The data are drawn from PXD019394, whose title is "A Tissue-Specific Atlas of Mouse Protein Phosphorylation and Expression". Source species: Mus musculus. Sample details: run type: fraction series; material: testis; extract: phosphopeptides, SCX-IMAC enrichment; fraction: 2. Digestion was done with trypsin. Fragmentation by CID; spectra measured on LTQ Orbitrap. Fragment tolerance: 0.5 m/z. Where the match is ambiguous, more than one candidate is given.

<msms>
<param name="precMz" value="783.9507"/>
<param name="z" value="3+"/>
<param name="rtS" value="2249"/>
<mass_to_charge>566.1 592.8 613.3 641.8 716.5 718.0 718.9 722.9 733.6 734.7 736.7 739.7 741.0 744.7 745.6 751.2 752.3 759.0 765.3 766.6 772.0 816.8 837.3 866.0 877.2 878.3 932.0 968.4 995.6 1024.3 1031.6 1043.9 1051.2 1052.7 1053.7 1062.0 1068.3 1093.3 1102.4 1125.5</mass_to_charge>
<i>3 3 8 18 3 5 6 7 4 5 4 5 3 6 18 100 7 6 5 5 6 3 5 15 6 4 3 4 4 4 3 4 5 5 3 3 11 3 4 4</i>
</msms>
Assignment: NMGGPYGGGNYGPGGS[+79.9663]GGS[+79.9663]GGYGGR (confidence 75%); alternatively NMGGPYGGGNYGPGGSGGS[+79.9663]GGY[+79.9663]GGR (confidence 10%); alternatively NMGGPYGGGNYGPGGS[+79.9663]GGSGGY[+79.9663]GGR (confidence 5%)
These differ only in where the modification sits.
Organism: Mus musculus
Precursor neutral mass: 2348.830 Da
Peak identities for the first candidate:
613.3: y13(2+)
641.8: y14(2+)
733.6: y7
734.7: b8
751.2: prec-H3PO4(3+)
866.0: y19(2+)